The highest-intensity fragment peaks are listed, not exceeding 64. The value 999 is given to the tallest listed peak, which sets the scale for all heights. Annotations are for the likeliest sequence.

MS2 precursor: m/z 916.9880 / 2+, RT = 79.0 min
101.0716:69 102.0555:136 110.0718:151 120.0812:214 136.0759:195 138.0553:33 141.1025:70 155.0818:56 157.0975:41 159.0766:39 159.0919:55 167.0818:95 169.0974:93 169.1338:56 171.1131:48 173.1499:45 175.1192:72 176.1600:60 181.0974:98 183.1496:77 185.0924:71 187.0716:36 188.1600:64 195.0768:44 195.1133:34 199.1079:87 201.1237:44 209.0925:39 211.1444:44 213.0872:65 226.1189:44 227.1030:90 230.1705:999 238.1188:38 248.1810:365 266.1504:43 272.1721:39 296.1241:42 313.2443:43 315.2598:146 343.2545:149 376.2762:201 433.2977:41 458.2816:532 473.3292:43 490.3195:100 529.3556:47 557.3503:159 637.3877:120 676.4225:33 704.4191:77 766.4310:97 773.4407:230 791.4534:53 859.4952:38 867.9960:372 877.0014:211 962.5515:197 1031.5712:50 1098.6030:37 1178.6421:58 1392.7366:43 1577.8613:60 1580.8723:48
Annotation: 376.2762 -> y1; 490.3195 -> y2; 637.3877 -> y3; 766.4310 -> y4; 962.5515 -> y6; 343.2545 -> b1; 458.2816 -> b2; 557.3503 -> b3; 704.4191 -> b4; 1031.5712 -> y7-H3PO4; 1178.6421 -> y8-H3PO4; 1392.7366 -> y10-H3PO4; 773.4407 -> b5-H3PO4; 1098.6030 -> b8-H3PO4; 315.2598 -> a1; 529.3556 -> a3; 676.4225 -> a4; 867.9960 -> precursor-H3PO4^2; 102.0555 -> E immonium; 120.0812 -> F immonium; 230.1705 -> tag ion
Shortlist:
1. [TMT6plex]-IDVFS[Phospho]PVEFNK[TMT6plex], firm
Mods: a TMT 6/10/11-plex tag on the N-terminus, phosphorylation on S5 and a TMT 6/10/11-plex tag on K11
Chemical formula: C77[13C]8H132N15[15N]2O25P
Error: +4.8 ppm
Bond coverage: 9 of 10
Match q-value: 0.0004
Protein: Vacuolar protein sorting-associated protein 51 homolog (Vps51, Q3UVL4)

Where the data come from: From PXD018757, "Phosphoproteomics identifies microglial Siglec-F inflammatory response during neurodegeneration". The sample derives from Mus musculus. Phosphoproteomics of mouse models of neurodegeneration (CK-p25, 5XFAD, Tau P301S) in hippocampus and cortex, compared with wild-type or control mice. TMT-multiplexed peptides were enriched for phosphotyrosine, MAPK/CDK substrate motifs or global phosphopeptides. Sample details: method: TMT labelled, phosphopeptide enrichment, LC-MS/MS. Protease used: trypsin. MS/MS fragmentation: HCD.